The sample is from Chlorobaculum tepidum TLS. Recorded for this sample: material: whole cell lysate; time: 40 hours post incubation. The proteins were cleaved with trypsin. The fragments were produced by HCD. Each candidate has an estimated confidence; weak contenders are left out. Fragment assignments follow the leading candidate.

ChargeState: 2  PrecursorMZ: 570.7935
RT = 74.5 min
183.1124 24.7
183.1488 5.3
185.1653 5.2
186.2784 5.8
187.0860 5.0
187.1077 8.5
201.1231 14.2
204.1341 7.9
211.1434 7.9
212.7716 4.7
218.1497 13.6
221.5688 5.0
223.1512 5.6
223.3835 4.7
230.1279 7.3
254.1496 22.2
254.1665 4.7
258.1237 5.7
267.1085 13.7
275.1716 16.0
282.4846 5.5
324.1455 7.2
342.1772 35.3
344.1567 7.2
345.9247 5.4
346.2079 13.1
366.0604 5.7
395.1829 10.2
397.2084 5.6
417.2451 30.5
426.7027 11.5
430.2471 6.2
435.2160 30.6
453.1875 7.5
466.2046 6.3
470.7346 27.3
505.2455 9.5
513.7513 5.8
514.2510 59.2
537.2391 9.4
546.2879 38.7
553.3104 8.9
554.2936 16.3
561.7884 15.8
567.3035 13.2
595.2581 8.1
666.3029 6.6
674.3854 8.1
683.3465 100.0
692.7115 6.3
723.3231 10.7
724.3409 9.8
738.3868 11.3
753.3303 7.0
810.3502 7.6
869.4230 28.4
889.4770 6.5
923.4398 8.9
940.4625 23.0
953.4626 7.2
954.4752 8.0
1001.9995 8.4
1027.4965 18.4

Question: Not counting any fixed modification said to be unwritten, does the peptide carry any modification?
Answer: The answer is no.

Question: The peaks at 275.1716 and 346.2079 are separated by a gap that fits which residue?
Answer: The residue mass of alanine (A) is 71.0371, which matches the gap of 71.0363.

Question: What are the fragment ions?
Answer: 183.1124 b2-H2O, 201.1231 b2, 218.1497 y2, 230.1279 int AW-CO, 254.1496 b3-H2O, 258.1237 int AW, 267.1085 int HE, 275.1716 y3, 324.1455 int WH, 342.1772 y7(2+), 346.2079 y4, 395.1829 int AWH, 417.2451 y5, 426.7027 y8-NH3(2+), 435.2160 y8(2+), 453.1875 int WHE, 470.7346 y9(2+), 505.2455 y10-H2O(2+), 514.2510 y10(2+), 546.2879 y6, 561.7884 p-H2O(2+), 683.3465 y7, 724.3409 b6, 869.4230 y8, 923.4398 b9, 940.4625 y9, 1027.4965 y10

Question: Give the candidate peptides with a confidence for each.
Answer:
1. LSAWHEAAGAK: very high, 99%

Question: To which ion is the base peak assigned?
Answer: mz=683.3465; ion=y7; description=the last 7 residues (HEAAGAK), charge 1+

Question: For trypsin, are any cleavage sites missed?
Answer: No.